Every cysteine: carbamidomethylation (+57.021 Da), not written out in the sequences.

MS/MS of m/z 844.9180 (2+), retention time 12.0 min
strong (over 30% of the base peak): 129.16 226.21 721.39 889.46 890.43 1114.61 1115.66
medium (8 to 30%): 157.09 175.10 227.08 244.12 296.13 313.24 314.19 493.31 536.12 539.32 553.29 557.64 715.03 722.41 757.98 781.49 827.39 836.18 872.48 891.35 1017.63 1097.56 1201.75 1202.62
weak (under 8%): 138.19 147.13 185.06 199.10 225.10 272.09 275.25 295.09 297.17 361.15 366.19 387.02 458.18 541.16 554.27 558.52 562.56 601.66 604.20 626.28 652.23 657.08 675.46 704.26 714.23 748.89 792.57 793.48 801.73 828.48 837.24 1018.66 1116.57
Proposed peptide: SSSPESPKPAPAPGSHR
Assignment confidence: 99%
Formula: C71H113N23O25 | Theoretical neutral mass: 1687.8278 Da | Intensity explained: 51% | Backbone bonds with an ion: 6 of 16 | Species: Homo sapiens | Observed mass: 1687.821 Da | Cleavage: one end was not made by the enzyme
Annotation: 147.13 = a2 | 157.09 = b2-H2O or y1-H2O | 175.10 = b2 or y1 | 244.12 = b3-H2O | 295.09 = y2-NH3 | 553.29 = y5 | 554.27 = y5 isotope | 704.26 = y7-NH3 | 721.39 = y7 | 722.41 = y7 isotope | 757.98 = y15++ or b16++ | 836.18 = p-H2O++ | 872.48 = y9-NH3 | 889.46 = y9 | 890.43 = y9 isotope | 1017.63 = y10 | 1097.56 = y11-NH3 | 1114.61 = y11 | 1115.66 = y11 isotope | 1201.75 = y12

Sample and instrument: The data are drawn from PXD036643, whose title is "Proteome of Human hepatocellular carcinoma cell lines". The sample is from Homo sapiens. Conditions of this sample: run type: fraction series; strain: HCCLM3; material: cultured cells; health: hepatocellular carcinoma; medium: DMEM with 10% fetal bovine serum; extract: whole-cell lysate tryptic peptides, high-pH reversed-phase fractionated; fraction: 1. Digestion enzyme: trypsin. Fragment spectra were generated by HCD and measured on Q Exactive HF. Fragment masses are of low resolution, good to about 0.5 m/z.